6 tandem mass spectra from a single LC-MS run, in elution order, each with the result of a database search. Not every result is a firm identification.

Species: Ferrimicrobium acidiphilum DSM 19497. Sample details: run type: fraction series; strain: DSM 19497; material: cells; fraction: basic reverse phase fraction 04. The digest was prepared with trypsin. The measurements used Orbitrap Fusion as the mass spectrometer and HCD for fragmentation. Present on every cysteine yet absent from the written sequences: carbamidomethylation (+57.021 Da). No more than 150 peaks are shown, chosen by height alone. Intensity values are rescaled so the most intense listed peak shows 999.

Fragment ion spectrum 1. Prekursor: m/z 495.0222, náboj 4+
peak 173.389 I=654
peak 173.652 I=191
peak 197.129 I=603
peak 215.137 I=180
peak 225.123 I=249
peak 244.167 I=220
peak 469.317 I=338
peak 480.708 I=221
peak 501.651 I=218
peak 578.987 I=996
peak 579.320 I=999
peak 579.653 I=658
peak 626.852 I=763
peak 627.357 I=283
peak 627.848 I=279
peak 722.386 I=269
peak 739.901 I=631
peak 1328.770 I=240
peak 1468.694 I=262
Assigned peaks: 244.167 (y2); 469.317 (y4); 626.852 (y11 2+); 739.901 (y13 2+); 578.987 (y16 3+); 225.123 (b2-H2O); 215.137 (a2); 579.320 (y16 3+ iso1); 579.653 (y16 3+ iso2); 627.357 (y11 2+ iso1)
Matches:
1) ELGAKPEPQSDDKLPKPK: 0.90
Molecular formula: C87H145N23O29
Calculated monoisotopic mass: 1976.0579 Da
Intensity explained: 64%
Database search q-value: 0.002
Measured neutral mass: 1976.060 Da

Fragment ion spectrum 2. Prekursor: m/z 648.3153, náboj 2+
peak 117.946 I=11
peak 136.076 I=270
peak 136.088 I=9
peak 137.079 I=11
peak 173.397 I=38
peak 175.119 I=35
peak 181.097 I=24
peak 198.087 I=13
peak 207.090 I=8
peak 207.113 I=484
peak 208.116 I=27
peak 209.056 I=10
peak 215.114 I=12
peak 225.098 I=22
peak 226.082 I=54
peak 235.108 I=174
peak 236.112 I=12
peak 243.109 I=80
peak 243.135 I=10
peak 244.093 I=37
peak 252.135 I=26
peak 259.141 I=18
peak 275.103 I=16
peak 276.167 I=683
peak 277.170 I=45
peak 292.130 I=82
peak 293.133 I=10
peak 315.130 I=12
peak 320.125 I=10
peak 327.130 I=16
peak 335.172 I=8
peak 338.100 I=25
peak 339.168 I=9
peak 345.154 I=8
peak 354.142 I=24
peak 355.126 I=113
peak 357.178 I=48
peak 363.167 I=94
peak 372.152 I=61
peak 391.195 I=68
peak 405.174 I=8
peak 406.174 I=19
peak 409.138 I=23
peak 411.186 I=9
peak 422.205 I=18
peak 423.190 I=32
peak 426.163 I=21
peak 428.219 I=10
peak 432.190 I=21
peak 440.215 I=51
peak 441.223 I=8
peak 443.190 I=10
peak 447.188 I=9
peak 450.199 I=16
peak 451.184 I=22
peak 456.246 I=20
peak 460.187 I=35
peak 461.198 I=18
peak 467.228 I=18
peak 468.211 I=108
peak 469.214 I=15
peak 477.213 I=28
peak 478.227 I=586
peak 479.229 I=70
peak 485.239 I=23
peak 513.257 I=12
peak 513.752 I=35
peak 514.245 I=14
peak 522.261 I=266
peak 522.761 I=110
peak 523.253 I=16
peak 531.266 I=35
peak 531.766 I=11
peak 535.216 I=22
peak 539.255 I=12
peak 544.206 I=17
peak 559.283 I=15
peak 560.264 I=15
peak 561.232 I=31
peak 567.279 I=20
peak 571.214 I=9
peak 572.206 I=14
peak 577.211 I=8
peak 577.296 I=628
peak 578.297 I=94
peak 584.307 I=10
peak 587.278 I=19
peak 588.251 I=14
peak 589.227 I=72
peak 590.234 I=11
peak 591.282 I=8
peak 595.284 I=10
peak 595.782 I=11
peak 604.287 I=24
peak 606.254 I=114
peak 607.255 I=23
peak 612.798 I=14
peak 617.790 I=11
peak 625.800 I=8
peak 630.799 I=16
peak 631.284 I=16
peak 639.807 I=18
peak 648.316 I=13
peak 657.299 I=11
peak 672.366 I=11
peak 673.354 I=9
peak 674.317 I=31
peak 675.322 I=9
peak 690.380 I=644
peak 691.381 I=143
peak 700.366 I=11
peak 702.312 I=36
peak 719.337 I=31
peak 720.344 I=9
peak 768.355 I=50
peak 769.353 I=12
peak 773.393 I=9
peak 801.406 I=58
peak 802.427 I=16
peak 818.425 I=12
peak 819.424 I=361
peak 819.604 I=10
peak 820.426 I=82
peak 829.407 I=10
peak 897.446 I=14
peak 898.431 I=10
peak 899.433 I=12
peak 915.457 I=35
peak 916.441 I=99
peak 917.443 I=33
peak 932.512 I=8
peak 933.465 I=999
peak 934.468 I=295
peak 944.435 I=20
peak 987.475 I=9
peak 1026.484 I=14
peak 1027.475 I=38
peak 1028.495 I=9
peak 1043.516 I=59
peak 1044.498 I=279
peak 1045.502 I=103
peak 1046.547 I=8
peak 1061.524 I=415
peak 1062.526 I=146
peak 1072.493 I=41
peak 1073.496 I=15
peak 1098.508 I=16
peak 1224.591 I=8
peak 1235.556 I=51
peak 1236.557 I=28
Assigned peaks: 175.119 (y1); 276.167 (y2); 391.195 (y3); 478.227 (y4); 577.296 (y5); 690.380 (y6); 819.424 (y7); 933.465 (y8); 1061.524 (y9); 531.266 (y9 2+); 1224.591 (y10); 612.798 (y10 2+); 235.108 (b2); 363.167 (b3); 477.213 (b4); 606.254 (b5); 719.337 (b6); 259.141 (y2-NH3); 461.198 (y4-NH3); 559.283 (y5-H2O); 560.264 (y5-NH3); 672.366 (y6-H2O); 673.354 (y6-NH3); 801.406 (y7-H2O); 915.457 (y8-H2O); 916.441 (y8-NH3); 1043.516 (y9-H2O); 1044.498 (y9-NH3); 522.261 (y9-H2O 2+); 604.287 (y10-NH3 2+); 345.154 (b3-H2O); 460.187 (b4-NH3); 589.227 (b5-NH3); 702.312 (b6-NH3); 207.113 (a2); 335.172 (a3); 639.807 (prec-NH3 2+); 648.316 (prec 2+); 215.114 (int. QN-CO); 243.109 (int. QN); 243.135 (int. Q[+0.9840]L); 244.093 (int. NQ[+0.9840]); 292.130 (int. YQ); 357.178 (int. NQ[+0.9840]L); 372.152 (int. QNQ[+0.9840]); 406.174 (int. YQN); 456.246 (int. NQ[+0.9840]LV); 485.239 (int. QNQ[+0.9840]L); 535.216 (int. YQNQ[+0.9840]); 136.076 (imm. Y); 137.079 (imm. Y iso1); 208.116 (a2 iso1); 236.112 (b2 iso1); 277.170 (y2 iso1); 293.133 (int. YQ iso1); 479.229 (y4 iso1); 522.761 (y9-H2O 2+ iso1); 531.766 (y9 2+ iso1); 578.297 (y5 iso1); 590.234 (b5-NH3 iso1); 607.255 (b5 iso1); 691.381 (y6 iso1); 720.344 (b6 iso1); 820.426 (y7 iso1); 917.443 (y8-NH3 iso1); 934.468 (y8 iso1); 1045.502 (y9-NH3 iso1); 1062.526 (y9 iso1)
Matches:
1) AYQNQ[+0.9840]LVSDTR: 0.99
Molecular formula: C54H86N16O21
Calculated monoisotopic mass: 1294.6153 Da
Intensity explained: 84%
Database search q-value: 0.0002
Measured neutral mass: 1294.616 Da

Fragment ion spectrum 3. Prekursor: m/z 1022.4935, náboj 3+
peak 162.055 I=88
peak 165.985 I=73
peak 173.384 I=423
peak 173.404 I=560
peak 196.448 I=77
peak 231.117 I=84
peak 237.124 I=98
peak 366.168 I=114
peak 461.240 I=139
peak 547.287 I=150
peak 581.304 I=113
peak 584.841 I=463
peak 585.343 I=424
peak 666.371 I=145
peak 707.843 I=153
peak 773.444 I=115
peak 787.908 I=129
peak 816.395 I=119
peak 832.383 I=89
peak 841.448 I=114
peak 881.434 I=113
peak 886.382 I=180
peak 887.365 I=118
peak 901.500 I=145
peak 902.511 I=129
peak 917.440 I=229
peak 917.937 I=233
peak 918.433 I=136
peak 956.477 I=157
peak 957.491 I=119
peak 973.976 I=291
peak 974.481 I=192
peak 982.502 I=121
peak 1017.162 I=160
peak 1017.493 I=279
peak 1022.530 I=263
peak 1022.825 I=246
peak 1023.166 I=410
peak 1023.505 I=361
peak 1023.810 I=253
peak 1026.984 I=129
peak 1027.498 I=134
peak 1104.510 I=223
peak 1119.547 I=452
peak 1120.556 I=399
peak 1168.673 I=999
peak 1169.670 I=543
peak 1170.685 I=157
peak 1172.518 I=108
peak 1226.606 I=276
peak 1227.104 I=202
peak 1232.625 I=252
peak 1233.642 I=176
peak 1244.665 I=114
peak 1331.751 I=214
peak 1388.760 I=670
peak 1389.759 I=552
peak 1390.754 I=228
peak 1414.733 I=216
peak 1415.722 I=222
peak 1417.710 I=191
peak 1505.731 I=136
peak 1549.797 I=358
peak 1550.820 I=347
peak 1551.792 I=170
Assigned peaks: 581.304 (y5); 841.448 (y7); 956.477 (y8); 1119.547 (y9); 1232.625 (y10); 1417.710 (y12); 1104.510 (b11); 707.843 (b14 2+); 917.440 (b18 2+); 973.976 (b19 2+); 917.937 (b18 2+ iso1); 918.433 (b18 2+ iso2); 974.481 (b19 2+ iso1); 1120.556 (y9 iso1)
Matches:
1) LDQ[+0.9840]GGHLTHGSPVNFSGQIYDFISYGVR: 0.60
2) LDQGGHLTHGSPVN[+0.9840]FSGQIYDFISYGVR: 0.10
Measured neutral mass: 3064.459 Da

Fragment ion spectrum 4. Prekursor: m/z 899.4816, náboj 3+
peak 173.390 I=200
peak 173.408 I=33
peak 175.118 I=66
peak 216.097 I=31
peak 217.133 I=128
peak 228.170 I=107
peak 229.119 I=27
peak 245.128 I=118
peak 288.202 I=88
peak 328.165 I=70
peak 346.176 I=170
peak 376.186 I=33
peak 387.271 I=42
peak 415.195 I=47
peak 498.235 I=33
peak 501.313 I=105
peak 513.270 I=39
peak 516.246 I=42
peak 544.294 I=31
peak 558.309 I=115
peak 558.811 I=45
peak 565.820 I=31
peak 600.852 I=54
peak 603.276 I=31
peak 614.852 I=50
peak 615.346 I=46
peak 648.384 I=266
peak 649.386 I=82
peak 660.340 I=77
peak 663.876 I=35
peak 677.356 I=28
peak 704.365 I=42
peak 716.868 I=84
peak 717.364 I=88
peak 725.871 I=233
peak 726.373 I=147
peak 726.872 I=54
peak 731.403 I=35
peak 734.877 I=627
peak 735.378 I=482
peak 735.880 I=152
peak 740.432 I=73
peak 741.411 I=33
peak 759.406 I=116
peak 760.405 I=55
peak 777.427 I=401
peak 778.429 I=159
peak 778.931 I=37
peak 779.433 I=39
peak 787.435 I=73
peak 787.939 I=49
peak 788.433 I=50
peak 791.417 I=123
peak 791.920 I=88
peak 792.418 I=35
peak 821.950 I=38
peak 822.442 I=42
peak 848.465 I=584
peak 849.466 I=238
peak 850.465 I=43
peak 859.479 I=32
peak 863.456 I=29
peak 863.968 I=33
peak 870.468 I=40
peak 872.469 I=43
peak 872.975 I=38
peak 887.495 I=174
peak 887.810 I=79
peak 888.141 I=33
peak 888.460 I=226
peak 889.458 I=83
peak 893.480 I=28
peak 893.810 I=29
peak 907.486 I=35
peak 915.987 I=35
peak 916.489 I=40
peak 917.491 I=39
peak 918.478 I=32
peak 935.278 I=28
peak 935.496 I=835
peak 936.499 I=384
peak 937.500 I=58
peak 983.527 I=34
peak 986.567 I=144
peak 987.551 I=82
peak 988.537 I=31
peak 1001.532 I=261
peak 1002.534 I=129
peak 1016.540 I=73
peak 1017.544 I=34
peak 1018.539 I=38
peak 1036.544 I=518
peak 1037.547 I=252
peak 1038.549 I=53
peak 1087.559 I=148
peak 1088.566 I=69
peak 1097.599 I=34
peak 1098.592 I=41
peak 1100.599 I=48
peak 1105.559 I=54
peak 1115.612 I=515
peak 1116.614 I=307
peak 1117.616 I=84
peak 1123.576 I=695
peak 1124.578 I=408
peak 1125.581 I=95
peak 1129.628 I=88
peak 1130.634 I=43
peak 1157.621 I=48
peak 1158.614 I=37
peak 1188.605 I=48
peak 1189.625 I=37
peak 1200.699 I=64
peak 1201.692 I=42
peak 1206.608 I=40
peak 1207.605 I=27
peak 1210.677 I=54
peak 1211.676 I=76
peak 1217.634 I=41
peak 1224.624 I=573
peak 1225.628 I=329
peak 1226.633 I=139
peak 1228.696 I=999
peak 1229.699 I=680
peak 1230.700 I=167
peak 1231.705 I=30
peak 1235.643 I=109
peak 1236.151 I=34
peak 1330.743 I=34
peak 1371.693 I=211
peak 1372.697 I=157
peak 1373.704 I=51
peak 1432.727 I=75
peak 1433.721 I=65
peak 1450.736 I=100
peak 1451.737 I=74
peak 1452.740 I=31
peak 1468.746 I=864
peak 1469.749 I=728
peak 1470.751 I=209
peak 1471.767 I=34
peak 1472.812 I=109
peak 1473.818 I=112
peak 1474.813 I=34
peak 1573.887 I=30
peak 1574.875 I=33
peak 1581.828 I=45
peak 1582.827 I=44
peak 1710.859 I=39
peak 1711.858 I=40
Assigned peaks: 175.118 (y1); 288.202 (y2); 387.271 (y3); 501.313 (y4); 648.384 (y5); 777.427 (y6); 848.465 (y7); 935.496 (y8); 1036.544 (y9); 1123.576 (y10); 1224.624 (y11); 1371.693 (y12); 1468.746 (y13); 734.877 (y13 2+); 1581.828 (y14); 791.417 (y14 2+); 1710.859 (y15); 228.170 (b2); 740.432 (b7); 887.495 (b8); 986.567 (b9); 1115.612 (b10); 558.309 (b10 2+); 1228.696 (b11); 614.852 (b11 2+); 1472.812 (b13); 787.435 (b14 2+); 918.478 (y8-NH3); 1018.539 (y9-H2O); 1105.559 (y10-H2O); 1206.608 (y11-H2O); 1450.736 (y13-H2O); 725.871 (y13-H2O 2+); 870.468 (b8-NH3); 1097.599 (b10-H2O); 1098.592 (b10-NH3); 1210.677 (b11-H2O); 1211.676 (b11-NH3); 821.950 (b15-H2O 2+); 872.469 (b16-H2O 2+); 915.987 (b17-H2O 2+); 1200.699 (a11); 893.480 (prec-H2O 3+); 216.097 (int. SQ); 217.133 (int. PF-CO); 229.119 (int. VE); 245.128 (int. PF); 328.165 (int. PFT-H2O); 346.176 (int. PFT); 376.186 (int. FVE); 513.270 (int. PSLSQ); 660.340 (int. PSLSQF); 558.811 (b10 2+ iso1); 649.386 (y5 iso1); 726.373 (y13-H2O 2+ iso1); 726.872 (y13-H2O 2+ iso2); 735.378 (y13 2+ iso1); 735.880 (y13 2+ iso2); 778.429 (y6 iso1); 779.433 (y6 iso2); 787.939 (b14 2+ iso1); 791.920 (y14 2+ iso1); 792.418 (y14 2+ iso2); 849.466 (y7 iso1); 850.465 (y7 iso2); 872.975 (b16-H2O 2+ iso1); 893.810 (prec-H2O 3+ iso1); 916.489 (b17-H2O 2+ iso1); 936.499 (y8 iso1); 937.500 (y8 iso2); 1037.547 (y9 iso1); 1038.549 (y9 iso2); 1116.614 (b10 iso1); 1117.616 (b10 iso2); 1124.578 (y10 iso1); 1125.581 (y10 iso2); 1201.692 (a11 iso1); 1207.605 (y11-H2O iso1); 1225.628 (y11 iso1); 1226.633 (y11 iso2); 1229.699 (b11 iso1); 1230.700 (b11 iso2); 1231.705 (b11 iso3); 1372.697 (y12 iso1); 1373.704 (y12 iso2); 1451.737 (y13-H2O iso1); 1452.740 (y13-H2O iso2); 1469.749 (y13 iso1); 1470.751 (y13 iso2); 1471.767 (y13 iso3); 1473.818 (b13 iso1); 1474.813 (b13 iso2); 1582.827 (y14 iso1); 1711.858 (y15 iso1)
Matches:
1) VKPSLSQFVELPFTSTSAEFNVLR: 0.99
Molecular formula: C124H194N30O37
Calculated monoisotopic mass: 2695.4221 Da
Intensity explained: 83%
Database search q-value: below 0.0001
Measured neutral mass: 2695.423 Da

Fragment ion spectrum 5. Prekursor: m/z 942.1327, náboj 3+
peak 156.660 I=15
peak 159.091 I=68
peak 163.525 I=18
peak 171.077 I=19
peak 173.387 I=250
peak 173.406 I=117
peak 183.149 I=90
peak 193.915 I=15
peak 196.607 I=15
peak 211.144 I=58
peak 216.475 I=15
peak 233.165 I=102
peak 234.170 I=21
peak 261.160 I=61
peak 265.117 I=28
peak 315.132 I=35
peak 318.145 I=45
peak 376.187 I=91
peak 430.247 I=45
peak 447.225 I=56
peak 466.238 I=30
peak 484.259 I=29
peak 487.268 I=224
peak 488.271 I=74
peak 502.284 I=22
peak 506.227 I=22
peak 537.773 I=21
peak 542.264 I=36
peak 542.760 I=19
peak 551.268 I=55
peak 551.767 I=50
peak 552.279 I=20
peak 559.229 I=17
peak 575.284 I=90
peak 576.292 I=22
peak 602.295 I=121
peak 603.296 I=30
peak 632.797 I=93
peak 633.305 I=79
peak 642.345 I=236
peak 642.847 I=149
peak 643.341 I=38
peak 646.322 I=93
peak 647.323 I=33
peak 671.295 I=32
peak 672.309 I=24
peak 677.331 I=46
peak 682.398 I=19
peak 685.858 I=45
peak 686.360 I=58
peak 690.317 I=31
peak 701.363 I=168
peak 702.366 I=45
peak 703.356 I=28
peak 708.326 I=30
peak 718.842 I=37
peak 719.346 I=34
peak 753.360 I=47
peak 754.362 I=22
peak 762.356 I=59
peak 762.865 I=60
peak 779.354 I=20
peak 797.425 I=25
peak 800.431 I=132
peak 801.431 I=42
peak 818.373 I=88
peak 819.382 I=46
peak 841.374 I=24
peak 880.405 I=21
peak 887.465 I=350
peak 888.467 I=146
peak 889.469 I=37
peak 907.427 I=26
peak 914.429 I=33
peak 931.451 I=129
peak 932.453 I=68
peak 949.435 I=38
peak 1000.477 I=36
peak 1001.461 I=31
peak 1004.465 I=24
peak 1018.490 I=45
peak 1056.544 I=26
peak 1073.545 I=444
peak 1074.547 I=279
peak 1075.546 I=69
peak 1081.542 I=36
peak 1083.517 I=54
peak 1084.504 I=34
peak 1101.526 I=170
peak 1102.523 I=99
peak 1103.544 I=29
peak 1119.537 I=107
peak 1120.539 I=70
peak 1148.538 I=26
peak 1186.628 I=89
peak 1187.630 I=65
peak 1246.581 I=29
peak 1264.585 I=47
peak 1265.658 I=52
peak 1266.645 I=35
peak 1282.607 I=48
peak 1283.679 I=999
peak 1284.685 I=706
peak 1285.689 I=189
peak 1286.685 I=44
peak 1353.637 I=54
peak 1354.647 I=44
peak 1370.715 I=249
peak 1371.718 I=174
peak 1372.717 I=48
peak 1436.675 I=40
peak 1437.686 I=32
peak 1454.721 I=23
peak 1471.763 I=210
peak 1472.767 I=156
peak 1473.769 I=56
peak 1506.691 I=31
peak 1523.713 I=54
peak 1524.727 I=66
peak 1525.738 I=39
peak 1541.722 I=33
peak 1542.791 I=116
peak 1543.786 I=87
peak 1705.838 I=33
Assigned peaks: 430.247 (y3); 487.268 (y4); 602.295 (y5); 701.363 (y6); 800.431 (y7); 887.465 (y8); 1073.545 (y9); 1186.628 (y10); 1283.679 (y11); 642.345 (y11 2+); 1370.715 (y12); 685.858 (y12 2+); 1471.763 (y13); 1542.791 (y14); 261.160 (b2); 376.187 (b3); 447.225 (b4); 575.284 (b5); 646.322 (b6); 818.373 (b8); 931.451 (b9); 1018.490 (b10); 1119.537 (b11); 1282.607 (b12); 1353.637 (b13); 1541.722 (b15); 1266.645 (y11-NH3); 1454.721 (y13-NH3); 914.429 (b9-NH3); 1000.477 (b10-H2O); 1001.461 (b10-NH3); 1101.526 (b11-H2O); 1264.585 (b12-H2O); 1436.675 (b14-H2O); 1523.713 (b15-H2O); 233.165 (a2); 183.149 (int. PI-CO); 211.144 (int. PI); 265.117 (int. TY); 315.132 (int. N[+0.9840]AQ); 484.259 (int. SPIW); 682.398 (int. PIWSVV); 159.091 (imm. W); 234.170 (a2 iso1); 488.271 (y4 iso1); 576.292 (b5 iso1); 603.296 (y5 iso1); 642.847 (y11 2+ iso1); 647.323 (b6 iso1); 686.360 (y12 2+ iso1); 702.366 (y6 iso1); 801.431 (y7 iso1); 819.382 (b8 iso1); 888.467 (y8 iso1); 889.469 (y8 iso2); 932.453 (b9 iso1); 1074.547 (y9 iso1); 1075.546 (y9 iso2); 1102.523 (b11-H2O iso1); 1120.539 (b11 iso1); 1187.630 (y10 iso1); 1284.685 (y11 iso1); 1285.689 (y11 iso2); 1286.685 (y11 iso3); 1354.647 (b13 iso1); 1371.718 (y12 iso1); 1372.717 (y12 iso2); 1437.686 (b14-H2O iso1); 1472.767 (y13 iso1); 1473.769 (y13 iso2); 1524.727 (b15-H2O iso1); 1525.738 (b15-H2O iso2); 1543.786 (y14 iso1)
Matches:
1) FLN[+0.9840]AQAGDLSTYATSPIWSVVDGPWK: 0.99
Molecular formula: C131H190N30O40
Calculated monoisotopic mass: 2823.3756 Da
Intensity explained: 81%
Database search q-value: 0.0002
Measured neutral mass: 2823.376 Da

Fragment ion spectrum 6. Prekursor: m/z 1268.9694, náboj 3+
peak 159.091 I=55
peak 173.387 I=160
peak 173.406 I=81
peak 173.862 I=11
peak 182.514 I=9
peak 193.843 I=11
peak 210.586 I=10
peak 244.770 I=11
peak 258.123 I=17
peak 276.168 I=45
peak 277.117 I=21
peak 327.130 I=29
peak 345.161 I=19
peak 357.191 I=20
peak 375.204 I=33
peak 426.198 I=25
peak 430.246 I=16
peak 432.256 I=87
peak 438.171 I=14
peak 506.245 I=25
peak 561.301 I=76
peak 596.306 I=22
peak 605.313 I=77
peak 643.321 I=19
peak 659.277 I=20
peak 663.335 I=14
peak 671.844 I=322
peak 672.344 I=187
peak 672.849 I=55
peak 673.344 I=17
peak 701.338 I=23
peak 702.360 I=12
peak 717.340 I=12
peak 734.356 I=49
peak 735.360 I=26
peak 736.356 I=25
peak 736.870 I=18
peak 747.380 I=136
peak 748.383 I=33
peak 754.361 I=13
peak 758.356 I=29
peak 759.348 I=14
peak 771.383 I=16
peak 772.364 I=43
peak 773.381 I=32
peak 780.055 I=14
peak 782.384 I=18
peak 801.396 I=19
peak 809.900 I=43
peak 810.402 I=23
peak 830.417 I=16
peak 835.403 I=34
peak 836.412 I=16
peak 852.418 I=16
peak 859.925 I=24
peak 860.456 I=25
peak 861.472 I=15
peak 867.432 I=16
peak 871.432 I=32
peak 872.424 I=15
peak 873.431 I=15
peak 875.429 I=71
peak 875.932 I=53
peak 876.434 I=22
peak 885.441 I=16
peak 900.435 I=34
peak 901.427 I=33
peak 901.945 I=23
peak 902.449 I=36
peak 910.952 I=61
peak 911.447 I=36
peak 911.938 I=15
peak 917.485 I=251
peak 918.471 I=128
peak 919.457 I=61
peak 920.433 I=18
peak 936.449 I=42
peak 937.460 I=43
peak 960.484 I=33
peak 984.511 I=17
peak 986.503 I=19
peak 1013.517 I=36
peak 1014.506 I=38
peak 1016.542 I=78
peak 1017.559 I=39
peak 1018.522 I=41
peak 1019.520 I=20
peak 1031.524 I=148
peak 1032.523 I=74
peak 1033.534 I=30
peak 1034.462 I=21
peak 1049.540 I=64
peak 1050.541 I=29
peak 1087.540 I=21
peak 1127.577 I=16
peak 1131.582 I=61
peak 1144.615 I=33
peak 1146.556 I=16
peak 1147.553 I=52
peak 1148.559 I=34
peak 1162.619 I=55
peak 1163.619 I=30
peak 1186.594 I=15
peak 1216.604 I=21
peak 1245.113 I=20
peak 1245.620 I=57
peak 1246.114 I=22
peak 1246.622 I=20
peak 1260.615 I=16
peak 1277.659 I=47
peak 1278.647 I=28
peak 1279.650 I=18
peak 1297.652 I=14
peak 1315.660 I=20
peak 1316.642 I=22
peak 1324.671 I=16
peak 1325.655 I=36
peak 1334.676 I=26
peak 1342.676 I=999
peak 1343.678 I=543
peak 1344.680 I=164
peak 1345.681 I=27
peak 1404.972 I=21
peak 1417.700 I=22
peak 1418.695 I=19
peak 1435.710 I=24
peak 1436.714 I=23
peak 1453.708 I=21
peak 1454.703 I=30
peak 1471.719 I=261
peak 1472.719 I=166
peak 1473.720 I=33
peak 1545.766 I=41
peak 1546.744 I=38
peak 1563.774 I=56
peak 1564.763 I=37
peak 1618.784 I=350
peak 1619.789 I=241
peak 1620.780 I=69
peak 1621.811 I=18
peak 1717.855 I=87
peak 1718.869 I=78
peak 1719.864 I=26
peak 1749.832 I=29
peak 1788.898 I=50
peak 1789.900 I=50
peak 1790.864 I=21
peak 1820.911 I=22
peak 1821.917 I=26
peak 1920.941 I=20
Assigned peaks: 1049.540 (y8); 1186.594 (y9); 771.383 (y12 2+); 1563.774 (b15); 782.384 (b15 2+); 1245.620 (b25 2+); 1435.710 (b28 2+); 917.485 (y7-NH3); 1031.524 (y8-H2O); 918.471 (y16-H2O 2+); 1147.553 (y21-H2O 2+); 773.381 (b8-NH3); 885.441 (b9-H2O); 1545.766 (b15-H2O); 1546.744 (b15-NH3); 1087.540 (b22-H2O 2+); 159.091 (imm. W); 1032.523 (y8-H2O iso1); 1033.534 (y8-H2O iso2); 1050.541 (y8 iso1); 1246.114 (b25 2+ iso1); 1246.622 (b25 2+ iso2)
Matches:
1) QGVIGTYAP[+15.9949]FKGQEAAQMGAVAALNQHDWLVPTYR isolated at M+1: 0.35
2) QGVIGTYAPFKGQEAAQM[+15.9949]GAVAALNQHDWLVPTYR isolated at M+1: 0.15
Measured neutral mass: 3803.886 Da (M+1 peak)